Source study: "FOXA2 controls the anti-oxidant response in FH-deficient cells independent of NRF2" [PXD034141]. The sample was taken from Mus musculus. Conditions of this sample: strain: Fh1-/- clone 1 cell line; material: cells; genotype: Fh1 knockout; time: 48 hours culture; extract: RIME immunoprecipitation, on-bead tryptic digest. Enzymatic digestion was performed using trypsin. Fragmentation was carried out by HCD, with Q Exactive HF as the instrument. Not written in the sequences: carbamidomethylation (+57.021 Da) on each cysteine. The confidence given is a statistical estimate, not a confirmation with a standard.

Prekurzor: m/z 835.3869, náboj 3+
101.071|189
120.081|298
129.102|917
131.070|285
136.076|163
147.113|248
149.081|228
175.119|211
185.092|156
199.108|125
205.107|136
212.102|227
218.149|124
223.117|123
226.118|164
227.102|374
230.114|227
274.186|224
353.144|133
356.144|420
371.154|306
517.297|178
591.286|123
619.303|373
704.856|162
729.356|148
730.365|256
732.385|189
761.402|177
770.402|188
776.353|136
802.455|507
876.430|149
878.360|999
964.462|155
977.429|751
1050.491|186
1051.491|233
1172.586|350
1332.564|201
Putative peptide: RGYVDGDDVPEEPNTQISAAENK
Probability: 0.90
Mods: none
Molecular formula: C104H162N30O42
Error: -3.0 ppm
Explained intensity: 50%
Bonds covered: 7 of 22
Protein match: Centrosome and spindle pole associated protein 1 (Cspp1, B2RX88)
Position in protein: 308-330
Residues the ladder does not order: R1-D5, G6-D8, P10-E12, P13-Q16, S18-N22
Annotation: y1 at 147.11, y6 at 619.30, y7 at 732.39, y11 at 1172.59, b5 at 591.29, b8 at 878.36, b9 at 977.43, b12 at 1332.56, y1-18 at 129.10, internal-SAA-18 at 212.10, internal-SAA at 230.11, internal-PEE at 356.14, Q immonium at 101.07, Y immonium at 136.08